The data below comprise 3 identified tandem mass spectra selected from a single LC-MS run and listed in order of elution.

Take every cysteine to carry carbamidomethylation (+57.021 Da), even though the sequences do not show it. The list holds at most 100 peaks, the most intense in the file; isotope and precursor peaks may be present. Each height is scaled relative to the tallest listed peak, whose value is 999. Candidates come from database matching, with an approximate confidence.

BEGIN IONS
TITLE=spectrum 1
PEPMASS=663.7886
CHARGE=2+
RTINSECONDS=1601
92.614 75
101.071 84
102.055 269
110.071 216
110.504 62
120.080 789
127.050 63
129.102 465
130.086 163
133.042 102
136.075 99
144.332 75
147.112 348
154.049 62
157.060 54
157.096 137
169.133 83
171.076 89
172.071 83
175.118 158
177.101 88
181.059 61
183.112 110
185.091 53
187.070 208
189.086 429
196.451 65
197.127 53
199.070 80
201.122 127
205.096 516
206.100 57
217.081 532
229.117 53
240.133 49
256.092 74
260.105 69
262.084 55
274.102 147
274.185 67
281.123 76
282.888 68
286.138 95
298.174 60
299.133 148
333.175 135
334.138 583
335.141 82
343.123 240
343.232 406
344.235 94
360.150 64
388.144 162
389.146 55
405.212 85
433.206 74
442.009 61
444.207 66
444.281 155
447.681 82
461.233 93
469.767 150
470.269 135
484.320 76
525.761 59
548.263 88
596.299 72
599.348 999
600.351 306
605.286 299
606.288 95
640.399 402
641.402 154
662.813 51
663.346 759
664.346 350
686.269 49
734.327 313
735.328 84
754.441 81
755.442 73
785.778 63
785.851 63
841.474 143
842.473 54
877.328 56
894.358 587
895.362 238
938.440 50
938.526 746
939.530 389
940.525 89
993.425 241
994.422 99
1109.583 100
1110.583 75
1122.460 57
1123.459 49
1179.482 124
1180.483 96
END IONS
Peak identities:
101.071 imm(Q)
102.055 imm(E)
120.080 imm(F)
129.102 y1-H2O
130.086 y1-NH3
133.042 imm(C(cam))
147.112 y1
177.101 a2
205.096 b2
206.100 b2 13C
256.092 int EGS-H2O
274.102 int EGS
286.138 int GEV
333.175 y3
334.138 b3
335.141 b3 13C
389.146 int EVC
405.212 a4
433.206 b4
444.207 y4-NH3
447.681 y8++
461.233 y4
548.263 y5
605.286 y6
606.288 y6 13C
734.327 y7
735.328 y7 13C
877.328 y8-NH3
894.358 y8
895.362 y8 13C
993.425 y9
994.422 y9 13C
1122.460 y10
1123.459 y10 13C
1179.482 y11
1180.483 y11 13C
Interpretation: FGEVCEGSQGEK
Match probability: 90%
Mods: only the fixed ones
Theoretical neutral mass: 1325.5558 Da
Precursor error: +5.2 ppm
Share of listed intensity explained: 40%
Cleavages seen: 10 of 11
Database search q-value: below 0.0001
Protein match: NLR family CARD domain-containing protein 3-like (nlrc3l1, A0A671W540)
Protein positions: 258-269

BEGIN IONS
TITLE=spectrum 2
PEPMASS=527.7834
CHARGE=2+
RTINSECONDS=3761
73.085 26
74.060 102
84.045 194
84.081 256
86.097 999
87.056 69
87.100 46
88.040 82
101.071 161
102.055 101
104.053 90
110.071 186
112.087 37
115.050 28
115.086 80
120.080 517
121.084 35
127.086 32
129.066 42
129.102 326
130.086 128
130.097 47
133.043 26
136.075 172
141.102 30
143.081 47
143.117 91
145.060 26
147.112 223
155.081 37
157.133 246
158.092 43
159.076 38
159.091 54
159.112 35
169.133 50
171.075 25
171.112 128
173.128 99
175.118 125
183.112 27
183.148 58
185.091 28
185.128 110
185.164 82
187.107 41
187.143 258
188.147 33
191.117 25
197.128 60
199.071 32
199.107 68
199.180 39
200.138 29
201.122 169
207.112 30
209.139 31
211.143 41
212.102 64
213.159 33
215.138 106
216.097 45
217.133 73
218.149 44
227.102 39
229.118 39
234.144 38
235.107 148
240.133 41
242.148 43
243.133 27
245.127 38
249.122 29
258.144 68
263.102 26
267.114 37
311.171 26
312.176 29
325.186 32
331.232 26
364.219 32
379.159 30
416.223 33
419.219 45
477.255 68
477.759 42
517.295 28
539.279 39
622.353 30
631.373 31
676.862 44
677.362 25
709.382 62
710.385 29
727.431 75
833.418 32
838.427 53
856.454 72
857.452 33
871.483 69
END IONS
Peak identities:
74.060 a1
84.045 imm(Q-NH3)
84.081 imm(K-NH3)
86.097 imm(L/I)
87.100 imm(L/I) 13C
101.071 imm(Q)
120.080 imm(F)
121.084 imm(F) 13C
129.102 y1-H2O
130.086 y1-NH3
136.075 imm(Y)
147.112 y1
171.112 a2
199.107 b2
200.138 y2-H2O
201.122 y2-NH3
218.149 y2
331.232 y3
379.159 int SYQ
477.255 y8++
477.759 y8++ 13C
622.353 y5
709.382 y6
710.385 y6 13C
856.454 y7
857.452 y7 13C
Interpretation: TPFSYQIAK
Match probability: 99%
Mods: none
Theoretical neutral mass: 1053.5495 Da
Precursor error: +2.6 ppm
Share of listed intensity explained: 49%
Cleavages seen: 7 of 8
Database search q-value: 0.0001
Protein match: Long-chain-fatty-acid--CoA ligase ACSBG2 (ACSBG2, A0A671WSG9)
Protein positions: 453-461

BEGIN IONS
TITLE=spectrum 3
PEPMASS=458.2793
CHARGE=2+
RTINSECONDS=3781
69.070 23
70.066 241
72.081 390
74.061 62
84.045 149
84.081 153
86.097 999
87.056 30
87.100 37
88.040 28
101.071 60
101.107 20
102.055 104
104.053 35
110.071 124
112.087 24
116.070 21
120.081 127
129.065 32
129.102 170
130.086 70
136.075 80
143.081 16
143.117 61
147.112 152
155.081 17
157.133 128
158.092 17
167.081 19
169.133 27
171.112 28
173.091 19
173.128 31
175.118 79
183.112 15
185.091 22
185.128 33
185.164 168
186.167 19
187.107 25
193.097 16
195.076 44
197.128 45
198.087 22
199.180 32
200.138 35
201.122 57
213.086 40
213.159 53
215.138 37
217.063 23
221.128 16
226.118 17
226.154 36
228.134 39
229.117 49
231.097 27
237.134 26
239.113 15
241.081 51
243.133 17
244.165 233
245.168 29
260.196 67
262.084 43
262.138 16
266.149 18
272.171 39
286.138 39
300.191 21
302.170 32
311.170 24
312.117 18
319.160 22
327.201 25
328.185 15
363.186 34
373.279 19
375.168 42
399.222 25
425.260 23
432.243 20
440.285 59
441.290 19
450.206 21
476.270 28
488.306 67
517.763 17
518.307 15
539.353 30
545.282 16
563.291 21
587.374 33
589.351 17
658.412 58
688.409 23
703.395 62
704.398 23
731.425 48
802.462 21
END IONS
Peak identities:
72.081 imm(V)
74.061 imm(T)
84.081 imm(K-NH3)
86.097 imm(L/I)
87.056 imm(N)
87.100 imm(L/I) 13C
88.040 imm(D)
101.107 imm(K)
129.102 y1-H2O
130.086 y1-NH3
147.112 y1
185.164 a2
186.167 a2 13C
213.159 b2
262.138 y2
327.201 b3
363.186 y3
440.285 b4
441.290 b4 13C
476.270 y4
589.351 y5
703.395 y6
704.398 y6 13C
802.462 y7
Interpretation: IVNILTDK
Match probability: 99%
Mods: none
Theoretical neutral mass: 914.5437 Da
Precursor error: +0.4 ppm
Share of listed intensity explained: 45%
Cleavages seen: 7 of 7
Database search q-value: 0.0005
Protein match: Neurobeachin (LRBA, A0A671U652)
Protein positions: 1963-1970

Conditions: Sampled organism(s): Sparus aurata. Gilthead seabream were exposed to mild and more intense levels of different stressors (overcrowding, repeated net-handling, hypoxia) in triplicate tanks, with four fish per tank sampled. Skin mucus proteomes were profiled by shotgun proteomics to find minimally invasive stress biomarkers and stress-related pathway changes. Cleavage enzyme: trypsin. The data come from Q Exactive.